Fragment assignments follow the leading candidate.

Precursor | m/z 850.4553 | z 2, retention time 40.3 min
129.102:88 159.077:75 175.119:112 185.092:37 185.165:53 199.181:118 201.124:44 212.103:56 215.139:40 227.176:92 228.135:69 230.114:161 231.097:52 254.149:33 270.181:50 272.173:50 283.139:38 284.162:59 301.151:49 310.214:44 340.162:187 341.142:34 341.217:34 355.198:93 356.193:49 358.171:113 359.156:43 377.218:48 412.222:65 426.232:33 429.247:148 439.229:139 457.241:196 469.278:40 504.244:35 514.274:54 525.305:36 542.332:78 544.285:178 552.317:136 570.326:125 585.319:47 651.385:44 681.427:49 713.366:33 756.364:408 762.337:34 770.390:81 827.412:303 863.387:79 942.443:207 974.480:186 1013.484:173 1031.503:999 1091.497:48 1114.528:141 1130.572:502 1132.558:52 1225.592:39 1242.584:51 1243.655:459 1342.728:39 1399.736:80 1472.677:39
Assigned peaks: b2 (159.077) | y1 (175.119) | b3-H2O (212.103) | int. AGV (228.135) | b3 (230.114) | int. GVL (270.181) | b4-H2O (283.139) | b4 (301.151) | b5-H2O (340.162) | int. AGVL (341.217) | b5 (358.171) | y3 (377.218) | a6 (429.247) | b6-H2O (439.229) | b6 (457.241) | y4 (514.274) | a7 (542.332) | b7-H2O (552.317) | b7 (570.326) | b8-H2O (651.385) | y7 (713.366) | y8 (770.390) | y9 (827.412) | y10 (974.480) | y11-H2O (1013.484) | y11 (1031.503) | y12 (1130.572) | y13 (1243.655) | y14 (1342.728) | y15 (1399.736)
Peptide matches:
- TGAAGVLVGFGGGAAHTTR (90%)
Elemental formula: C73H118N24O23
Theoretical neutral mass: 1698.8802 Da
Neutral mass: 1698.896 Da
Another precursor seems to contribute: LLTEQTAWPDQGSPR/2 at m/z 849.93, with b2 (227.176) | y2 (272.173) | y5 (544.285) | y7 (756.364) | y8 (942.443) | y10 (1114.528) | y11 (1242.584) | y13 (1472.677)

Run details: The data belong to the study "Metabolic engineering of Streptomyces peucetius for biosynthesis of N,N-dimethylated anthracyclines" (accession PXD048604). The sample originates from Streptomyces peucetius subsp. caesius. Proteolytic enzyme: trypsin. Run on Q Exactive HF, fragmented with HCD.